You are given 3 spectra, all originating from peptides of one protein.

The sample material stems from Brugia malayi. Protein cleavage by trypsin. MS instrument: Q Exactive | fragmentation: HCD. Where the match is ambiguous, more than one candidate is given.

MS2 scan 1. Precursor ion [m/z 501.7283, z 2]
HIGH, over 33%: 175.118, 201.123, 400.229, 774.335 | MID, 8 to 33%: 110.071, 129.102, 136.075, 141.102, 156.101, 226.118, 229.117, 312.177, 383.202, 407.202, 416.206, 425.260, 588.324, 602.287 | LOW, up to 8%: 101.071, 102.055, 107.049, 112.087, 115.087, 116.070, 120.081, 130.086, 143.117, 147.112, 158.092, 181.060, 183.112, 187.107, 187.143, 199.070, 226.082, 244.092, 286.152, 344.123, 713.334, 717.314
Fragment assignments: 175.118: y1 +R | 400.229: y3 +PQ | 602.287: y5 +SD | 717.314: y6 +D | 774.335: y7 +G | 229.117: b2 +DI | 158.092: y1-17 | 286.152: y2-17 | 383.202: y3-17 | 201.123: a2 | 226.118: int(PQ) | 101.071: immonium Q | 112.087: immonium R-17
First choice: DIGDSDPQR (0.99)

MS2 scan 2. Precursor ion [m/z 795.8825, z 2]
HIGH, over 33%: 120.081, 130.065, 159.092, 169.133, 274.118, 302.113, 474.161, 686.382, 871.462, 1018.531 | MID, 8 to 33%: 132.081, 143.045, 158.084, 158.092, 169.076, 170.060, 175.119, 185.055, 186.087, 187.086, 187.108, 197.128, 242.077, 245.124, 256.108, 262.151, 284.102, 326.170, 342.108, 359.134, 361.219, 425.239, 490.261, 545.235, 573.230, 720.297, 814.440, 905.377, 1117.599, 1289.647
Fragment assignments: 175.119: y1 +R | 262.151: y2 +S | 361.219: y3 +V | 490.261: y4 +E | 686.382: y6 +PV | 814.440: y7 +Q | 871.462: y8 +G | 1018.531: y9 +F | 1117.599: y10 +V | 1289.647: y12 +GD | 302.113: b2 +DW | 359.134: b3 +G | 474.161: b4 +D | 573.230: b5 +V | 720.297: b6 +F | 905.377: b8 +GQ | 158.092: y1-17 | 245.124: y2-17 | 284.102: b2-18 | 274.118: a2 | 545.235: a5 | 169.133: int(PV-28) | 186.087: int(GQ) | 187.108: int(VS) | 197.128: int(PV) | 326.170: int(PVE) | 425.239: int(PVEV) | 120.081: immonium F | 159.092: immonium W
First choice: DWGDVFGQPVEVSR (0.99)

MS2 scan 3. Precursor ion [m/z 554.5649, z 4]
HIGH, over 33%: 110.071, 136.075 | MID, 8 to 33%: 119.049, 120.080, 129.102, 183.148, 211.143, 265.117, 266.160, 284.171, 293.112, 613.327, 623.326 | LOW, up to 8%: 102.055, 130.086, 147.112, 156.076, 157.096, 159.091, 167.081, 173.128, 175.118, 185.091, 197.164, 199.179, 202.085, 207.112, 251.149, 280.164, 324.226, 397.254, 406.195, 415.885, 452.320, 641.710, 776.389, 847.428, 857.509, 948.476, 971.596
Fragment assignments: 147.112: y1 +K | 284.171: y2 +H | 397.254: y3 +I | 613.327: y5 +SE | 776.389: y6 +Y | 847.428: y7 +A | 948.476: y8 +T | 623.326: y11^2 +PSI | 415.885: y11^3 | 641.710: y17^3 | 293.112: b2 +YE | 406.195: b3 +I | 857.509: b7 | 129.102: y1-18 | 130.086: y1-17 | 266.160: y2-18 | 265.117: a2 | 157.096: int(PS-28) | 167.081: int(PS-18) | 183.148: int(PL-28) | 185.091: int(PS) | 211.143: int(PL) | 251.149: int(IH) | 324.226: int(PLL) | 452.320: int(ILKP) | 102.055: immonium E | 110.071: immonium H | 136.075: immonium Y
First choice: YEILKPLLPSITAYSEIHK (0.99)

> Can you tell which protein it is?
Cytosol aminopeptidase domain-containing protein (Bma-lap-2, A0A4E9FSX9).

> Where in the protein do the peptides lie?
YEILKPLLPSITAYSEIHK (39-57), DIGDSDPQR (171-179), DWGDVFGQPVEVSR (399-412).

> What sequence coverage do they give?
42 out of 510 residues (8%).